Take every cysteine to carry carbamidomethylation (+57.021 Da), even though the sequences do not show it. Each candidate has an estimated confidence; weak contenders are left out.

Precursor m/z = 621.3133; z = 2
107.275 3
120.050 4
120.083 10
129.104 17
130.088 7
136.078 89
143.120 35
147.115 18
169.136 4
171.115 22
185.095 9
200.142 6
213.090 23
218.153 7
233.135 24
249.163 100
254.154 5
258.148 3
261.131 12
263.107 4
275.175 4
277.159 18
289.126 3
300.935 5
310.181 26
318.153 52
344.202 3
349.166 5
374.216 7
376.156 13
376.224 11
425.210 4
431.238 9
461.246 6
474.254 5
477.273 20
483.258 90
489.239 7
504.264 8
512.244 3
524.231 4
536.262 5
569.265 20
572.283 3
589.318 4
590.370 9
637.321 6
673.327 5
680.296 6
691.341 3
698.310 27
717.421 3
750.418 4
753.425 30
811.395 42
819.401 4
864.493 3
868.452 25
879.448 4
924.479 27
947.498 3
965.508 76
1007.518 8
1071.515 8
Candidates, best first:
1. GIM[+15.9949]ILEGSDYK	probable
Calculated monoisotopic mass: 1240.6009 Da
Share of listed intensity explained: 49%
Bond coverage: 9 of 10
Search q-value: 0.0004
Precursor neutral mass: 1240.612 Da
Marked peaks: y1-H2O = 129.104 | y1-NH3 = 130.088 | imm. Y = 136.078 | a2 = 143.120 | y1 = 147.115 | b2 = 171.115 | b3-CH4SO = 254.154 | y2 = 310.181 | b3 = 318.153 | internal IM[+15.9949]I = 374.216 | y3 = 425.210 | b4 = 431.238 | y9-CH4SO^2+ = 504.264 | y4 = 512.244 | y9^2+ = 536.262 | y5 = 569.265 | p-CH4SO^2+ = 589.318 | y6-H2O = 680.296 | y6 = 698.310 | b8-CH4SO = 753.425 | y7 = 811.395 | b9-CH4SO = 868.452 | y8 = 924.479 | y9-CH4SO = 1007.518 | y9 = 1071.515

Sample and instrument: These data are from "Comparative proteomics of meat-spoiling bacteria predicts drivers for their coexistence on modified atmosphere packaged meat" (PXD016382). Enzyme: trypsin. How were the spectra acquired? On Q Exactive HF-X, using HCD.